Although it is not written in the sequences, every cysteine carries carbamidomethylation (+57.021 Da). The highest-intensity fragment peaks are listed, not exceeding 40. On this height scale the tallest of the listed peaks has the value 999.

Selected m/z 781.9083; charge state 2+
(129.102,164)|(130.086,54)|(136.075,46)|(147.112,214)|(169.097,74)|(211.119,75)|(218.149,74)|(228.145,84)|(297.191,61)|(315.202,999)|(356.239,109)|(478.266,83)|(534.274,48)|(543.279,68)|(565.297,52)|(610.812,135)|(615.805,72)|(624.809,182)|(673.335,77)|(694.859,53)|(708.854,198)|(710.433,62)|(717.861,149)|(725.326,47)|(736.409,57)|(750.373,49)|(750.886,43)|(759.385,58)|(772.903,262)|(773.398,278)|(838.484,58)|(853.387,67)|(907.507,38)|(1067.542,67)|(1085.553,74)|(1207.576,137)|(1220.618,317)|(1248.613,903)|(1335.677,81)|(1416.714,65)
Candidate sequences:
* ARKPGSIGACSYPAK, probability 0.99
PTMs: only the fixed ones
Chemical formula: C67H111N21O20S
Bond coverage: 9 of 14
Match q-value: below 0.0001
Ions assigned: 129.102 is y1-H2O, 130.086 is y1-NH3, 136.075 is Y immonium, 147.112 is y1, 169.097 is int. PA, 211.119 is b2-NH3, 218.149 is y2, 228.145 is b2, 297.191 is y3-H2O, 315.202 is y3, 356.239 is b3, 478.266 is y4, 534.274 is b11-H2O++, 543.279 is b11++, 565.297 is y5, 615.805 is b12-H2O++, 624.809 is b12++, 673.335 is b13++, 708.854 is b14++, 710.433 is b7, 725.326 is y6, 772.903 is prec-H2O++, 773.398 is prec-NH3++, 838.484 is b9, 853.387 is y8, 1067.542 is b11-H2O, 1085.553 is b11, 1207.576 is y12, 1220.618 is a12, 1248.613 is b12, 1335.677 is y13, 1416.714 is b14

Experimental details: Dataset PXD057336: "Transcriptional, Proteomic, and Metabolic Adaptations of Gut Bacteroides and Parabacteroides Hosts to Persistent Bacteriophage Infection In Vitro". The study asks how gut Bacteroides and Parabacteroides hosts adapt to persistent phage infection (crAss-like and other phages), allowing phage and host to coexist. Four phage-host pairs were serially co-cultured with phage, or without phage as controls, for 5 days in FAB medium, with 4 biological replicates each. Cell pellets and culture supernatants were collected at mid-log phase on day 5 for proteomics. Pellets and lyophilized supernatants were lysed in SDS/TEAB, reduced with DTT, alkylated with IAA and trypsin-digested on S-Trap columns. 1D nanoLC-MS/MS ran on a 75 cm C18 column with a 140 min gradient on an Orbitrap Exploris 480, top-15 DDA. The peptides result from digestion with trypsin. For these measurements the instrument was Orbitrap Exploris 480 and fragmentation was done by HCD.